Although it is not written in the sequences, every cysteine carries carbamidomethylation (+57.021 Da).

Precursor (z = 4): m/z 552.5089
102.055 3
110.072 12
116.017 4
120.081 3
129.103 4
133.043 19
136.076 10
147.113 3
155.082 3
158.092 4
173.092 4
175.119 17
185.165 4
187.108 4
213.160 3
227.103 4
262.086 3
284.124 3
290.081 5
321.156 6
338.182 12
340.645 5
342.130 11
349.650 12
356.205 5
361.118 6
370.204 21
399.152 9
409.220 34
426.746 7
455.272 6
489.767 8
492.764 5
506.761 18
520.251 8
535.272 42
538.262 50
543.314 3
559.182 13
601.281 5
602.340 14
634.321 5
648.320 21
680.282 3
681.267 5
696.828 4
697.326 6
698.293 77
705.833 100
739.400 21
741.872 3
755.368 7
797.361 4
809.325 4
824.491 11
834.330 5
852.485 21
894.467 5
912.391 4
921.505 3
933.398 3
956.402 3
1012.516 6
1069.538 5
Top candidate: RAQVFHICGPEDVCEAYR
Conf.: 99%
Runners-up: nothing close
Mass error: +0.8 ppm
Matched intensity: 88%
Bond coverage: 14 of 17
From protein: Protein-arginine deiminase type-3 (PADI3, Q9ULW8)
Species: Homo sapiens
Neutral mass: 2206.006 Da
Order not shown by the fragments: R1-Q3, P10-E11
Matched peaks: 175.12 -> y1, 338.18 -> y2, 409.22 -> y3, 538.26 -> y4, 698.29 -> y5, 349.65 -> y5^2+, 797.36 -> y6, 912.39 -> y7, 356.21 -> b3, 455.27 -> b4, 602.34 -> b5, 739.40 -> b6, 370.20 -> b6^2+, 852.49 -> b7, 426.75 -> b7^2+, 1012.52 -> b8, 506.76 -> b8^2+, 1069.54 -> b9, 535.27 -> b9^2+, 648.32 -> b11^2+, 705.83 -> b12^2+, 755.37 -> b13^2+, 158.09 -> y1-NH3, 321.16 -> y2-NH3, 520.25 -> y4-H2O, 680.28 -> y5-H2O, 681.27 -> y5-NH3, 340.65 -> y5-H2O^2+, 696.83 -> b12-H2O^2+, 697.33 -> b12-NH3^2+, 824.49 -> a7, 155.08 -> internal GP, 227.10 -> internal PE, 262.09 -> internal CE-CO, 284.12 -> internal GPE, 290.08 -> internal CE, 342.13 -> internal PED, 361.12 -> internal CEA, 399.15 -> internal GPED, 102.06 -> immonium E, 110.07 -> immonium H, 120.08 -> immonium F, 133.04 -> immonium C(cam), 136.08 -> immonium Y

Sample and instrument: The sample was prepared from Homo sapiens. Sample conditions: material: bladder tissue; method: LC-MS/MS, Q Exactive HF. The peptides come from proteins digested with trypsin. Fragmentation type: HCD.